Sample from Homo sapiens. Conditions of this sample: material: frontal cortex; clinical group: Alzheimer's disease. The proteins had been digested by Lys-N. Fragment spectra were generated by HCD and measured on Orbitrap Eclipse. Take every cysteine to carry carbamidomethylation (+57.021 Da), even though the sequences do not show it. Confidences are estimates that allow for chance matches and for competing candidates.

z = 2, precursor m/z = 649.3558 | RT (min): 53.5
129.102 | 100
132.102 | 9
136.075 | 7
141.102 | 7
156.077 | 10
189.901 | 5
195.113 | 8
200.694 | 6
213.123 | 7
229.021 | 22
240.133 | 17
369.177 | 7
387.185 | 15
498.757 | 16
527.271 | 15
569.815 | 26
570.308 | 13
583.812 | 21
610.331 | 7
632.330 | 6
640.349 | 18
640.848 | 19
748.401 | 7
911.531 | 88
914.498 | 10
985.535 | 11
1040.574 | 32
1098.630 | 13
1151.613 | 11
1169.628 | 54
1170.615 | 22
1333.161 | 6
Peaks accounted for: 132.102 -> y1, 240.133 -> b2-18, 369.177 -> b3-18, 387.185 -> b3, 498.757 -> b8(2+), 527.271 -> b9(2+), 583.812 -> b10(2+), 610.331 -> int PQRLD, 640.349 -> precursor-18(2+), 640.848 -> precursor-17(2+), 911.531 -> y8, 1040.574 -> y9, 1151.613 -> y10-18, 1169.628 -> y10
Peptide matches: {"KEEPQRLDGLL": 0.99}
Elemental formula: C56H96N16O19
Calculated monoisotopic mass: 1296.7038 Da
Mass error: -5.2 ppm
Share of listed intensity explained: 53%
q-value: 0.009
Source protein: SRC kinase signaling inhibitor 1 (SRCIN1, Q9C0H9)
Protein positions: 802-812
Protein's organism: Homo sapiens
Residues whose order the peaks leave open: P4-D8